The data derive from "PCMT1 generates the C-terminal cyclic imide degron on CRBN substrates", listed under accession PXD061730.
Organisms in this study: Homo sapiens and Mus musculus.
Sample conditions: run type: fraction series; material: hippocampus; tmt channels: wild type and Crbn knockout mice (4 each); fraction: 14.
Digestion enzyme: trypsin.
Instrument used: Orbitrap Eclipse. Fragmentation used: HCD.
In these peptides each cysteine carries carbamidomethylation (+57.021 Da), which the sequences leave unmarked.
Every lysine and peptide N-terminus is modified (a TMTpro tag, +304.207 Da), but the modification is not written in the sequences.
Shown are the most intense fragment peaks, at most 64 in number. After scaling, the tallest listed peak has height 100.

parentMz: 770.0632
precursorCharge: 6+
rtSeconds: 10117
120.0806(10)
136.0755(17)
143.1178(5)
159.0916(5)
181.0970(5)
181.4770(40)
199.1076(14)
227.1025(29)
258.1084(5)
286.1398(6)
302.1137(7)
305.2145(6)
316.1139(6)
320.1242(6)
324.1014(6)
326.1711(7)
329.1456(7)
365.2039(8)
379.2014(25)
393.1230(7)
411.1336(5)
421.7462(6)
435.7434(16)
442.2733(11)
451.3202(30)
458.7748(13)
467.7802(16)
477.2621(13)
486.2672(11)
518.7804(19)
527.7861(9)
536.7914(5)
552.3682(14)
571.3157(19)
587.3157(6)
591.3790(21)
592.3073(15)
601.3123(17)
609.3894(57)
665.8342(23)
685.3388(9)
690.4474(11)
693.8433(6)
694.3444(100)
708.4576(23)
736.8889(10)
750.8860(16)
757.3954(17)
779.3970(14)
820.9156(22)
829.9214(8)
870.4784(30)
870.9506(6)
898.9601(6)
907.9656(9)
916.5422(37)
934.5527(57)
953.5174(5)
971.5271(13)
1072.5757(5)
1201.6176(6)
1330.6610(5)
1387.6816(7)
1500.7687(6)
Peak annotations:
- y1, 451.32
- y2, 552.37
- y3, 609.39
- y4, 708.46
- y6, 934.55
- y6++, 467.78
- b1, 442.27
- b2, 571.32
- b3, 757.40
- b3++, 379.20
- b4, 870.48
- b4++, 435.74
- b5, 971.53
- b5++, 486.27
- b6, 1072.58
- b6++, 536.79
- b7, 1201.62
- b7++, 601.31
- b8, 1330.66
- b8++, 665.83
- b9, 1387.68
- b9++, 694.34
- b10, 1500.77
- b10++, 750.89
- b11++, 779.40
- b12++, 829.92
- b14++, 907.97
- y3-H2O, 591.38
- y4-H2O, 690.45
- y6-H2O, 916.54
- y6-H2O++, 458.77
- b5-H2O, 953.52
- b5-H2O++, 477.26
- b6-H2O++, 527.79
- b7-H2O++, 592.31
- b9-H2O++, 685.34
- b12-H2O++, 820.92
- b14-H2O++, 898.96
- internal-PE-CO, 199.11
- internal-PE, 227.10
- internal-QE, 258.11
- internal-LGD, 286.14
- internal-EEG, 316.11
- internal-YC, 324.10
- internal-PEV, 326.17
- internal-AQE, 329.15
- internal-YCS-H2O, 393.12
- internal-YCS, 411.13
- imm F, 120.08
- imm Y, 136.08
- imm W, 159.09
- tag ion, 305.21
Suggested sequence: HEWITTEEGIGTVGISNFAQEALGDVVYCSLPEVGTK (99%)
PTMs: only the fixed ones
Molecular formula: C193[13C]14H322N46[15N]4O66S
Calculated mass: 4614.3449 Da
Share of listed intensity explained: 87%
Residues whose order the peaks leave open: V13-G14, I15-L31, P32-E33